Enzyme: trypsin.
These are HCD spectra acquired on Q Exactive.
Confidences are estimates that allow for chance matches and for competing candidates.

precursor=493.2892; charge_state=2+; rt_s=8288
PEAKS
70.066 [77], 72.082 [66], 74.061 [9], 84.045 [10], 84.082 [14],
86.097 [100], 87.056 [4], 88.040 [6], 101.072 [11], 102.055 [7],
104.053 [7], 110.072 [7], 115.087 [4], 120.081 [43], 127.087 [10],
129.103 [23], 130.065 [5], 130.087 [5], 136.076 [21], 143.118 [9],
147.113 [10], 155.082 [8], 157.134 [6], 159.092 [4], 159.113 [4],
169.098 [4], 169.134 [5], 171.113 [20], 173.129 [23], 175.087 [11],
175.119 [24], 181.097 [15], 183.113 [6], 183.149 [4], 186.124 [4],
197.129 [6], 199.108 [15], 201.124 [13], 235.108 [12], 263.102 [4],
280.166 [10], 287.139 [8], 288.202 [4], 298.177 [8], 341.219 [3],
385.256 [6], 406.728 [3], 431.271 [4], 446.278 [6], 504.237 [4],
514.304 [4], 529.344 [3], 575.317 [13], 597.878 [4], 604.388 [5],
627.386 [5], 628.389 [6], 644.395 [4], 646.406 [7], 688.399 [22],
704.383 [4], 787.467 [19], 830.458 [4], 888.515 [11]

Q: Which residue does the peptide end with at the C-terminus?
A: Arginine, R.

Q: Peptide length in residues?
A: Residues: 9.

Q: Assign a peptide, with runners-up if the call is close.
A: PTVLEALSR [near certain]

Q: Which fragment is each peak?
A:
70.07,Imm-P
72.08,Imm-V
74.06,Imm-T
84.05,Imm-E-H2O
86.10,Imm-L/I
102.06,Imm-E
171.11,a2
173.13,internal TV-CO
175.12,y1
181.10,b2-H2O
183.11,internal TV-H2O
199.11,b2
201.12,internal TV
280.17,b3-H2O
298.18,b3
575.32,y5
688.40,y6
787.47,y7
888.52,y8

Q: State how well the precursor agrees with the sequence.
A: Calc. m/z 493.2875, error +3.5 ppm.

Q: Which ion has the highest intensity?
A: At m/z 86.097: Imm-L/I, corresponding to the immonium ion of leucine or isoleucine.

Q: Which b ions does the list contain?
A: b2 and b3.

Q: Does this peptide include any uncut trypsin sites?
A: No missed cleavages.